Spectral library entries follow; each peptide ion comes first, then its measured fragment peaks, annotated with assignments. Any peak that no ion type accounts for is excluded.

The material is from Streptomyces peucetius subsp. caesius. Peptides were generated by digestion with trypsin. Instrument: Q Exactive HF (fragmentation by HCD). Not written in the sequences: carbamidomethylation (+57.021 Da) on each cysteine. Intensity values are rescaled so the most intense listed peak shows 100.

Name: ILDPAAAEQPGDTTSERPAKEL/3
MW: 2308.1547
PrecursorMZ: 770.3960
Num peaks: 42
169.098 28 internal-PA
185.092 13 internal-DP-28
199.181 66 a2
201.087 7 internal-AE
213.087 14 internal-DP
227.176 23 b2
240.099 8 internal-EQ-18
240.134 30 internal-PAA
243.134 9 y2-18
258.109 10 internal-EQ
270.109 9 internal-PGD
272.125 7 internal-AAE
284.124 33 internal-DPA
311.172 19 internal-PAAA
329.147 12 internal-AEQ
342.203 18 b3
343.161 7 internal-AAAE
355.162 24 internal-EQP
400.183 8 internal-AAEQ
426.197 20 internal-AEQP
440.213 11 internal-PAAAE
557.329 8 y5
568.275 19 internal-PAAAEQ
691.850 6 y13-18(2+)
700.855 46 y13(2+)
713.429 6 y6
755.880 7 y14-18(2+)
756.376 17 y14-17(2+)
864.923 9 y16(2+)
900.439 8 y17(2+)
900.946 12 y17(2+) 13C
929.503 13 y8
984.489 17 y19(2+)
1030.547 7 y9
1131.599 25 y10
1246.629 6 y11
1303.650 8 y12
1400.701 100 y13
1511.732 6 y14-17
1528.750 9 y14
1657.792 7 y15
1728.849 6 y16
Chance of being right: 99%

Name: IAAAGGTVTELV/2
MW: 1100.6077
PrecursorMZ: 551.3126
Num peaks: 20
84.045 5 immonium E-18
86.097 100 immonium L/I
102.055 16 immonium E
118.087 25 y1
157.134 13 a2
183.113 4 internal-TV-18
185.129 19 b2
201.124 2 internal-TV
203.102 3 internal-TE-28
213.087 8 internal-TE-18
231.097 11 internal-TE
231.170 18 y2
256.166 11 b3
344.179 3 internal-TEL
524.280 9 b7-18
542.294 4 b7
623.348 7 b8-18
641.365 4 b8
724.398 9 b9-18
853.445 2 b10-18
Chance of being right: 99%

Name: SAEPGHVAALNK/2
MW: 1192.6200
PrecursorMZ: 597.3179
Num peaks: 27
84.045 19 immonium E-18
84.081 60 immonium K-17
86.097 32 immonium L/I
87.056 11 immonium N
102.055 36 immonium E
110.072 31 immonium H
129.102 100 y1-18
130.086 19 y1-17
131.082 77 a2
147.113 34 y1
159.076 97 b2
244.130 9 y2-17
261.156 28 y2
288.120 10 b3
292.142 20 internal-PGH
376.725 34 y7(2+)
391.209 17 internal-PGHV
405.231 12 y8(2+)
445.279 11 y4
453.762 64 y9(2+)
462.247 20 internal-PGHVA
509.278 25 y10-18(2+)
516.312 30 y5
533.284 21 internal-PGHVAA
615.377 23 y6
809.469 13 y8
906.511 70 y9
Chance of being right: 99%

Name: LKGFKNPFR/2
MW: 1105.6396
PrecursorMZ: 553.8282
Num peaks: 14
84.081 82 immonium K-17
86.097 71 immonium L/I
112.087 7 immonium R-17
120.081 18 immonium F
175.119 68 y1
225.160 8 b2-17
242.187 10 b2
419.240 17 y3
433.239 10 y7(2+)
497.286 35 y8(2+)
533.284 22 y4
661.378 22 y5
808.444 9 y6
865.468 100 y7
Chance of being right: 99%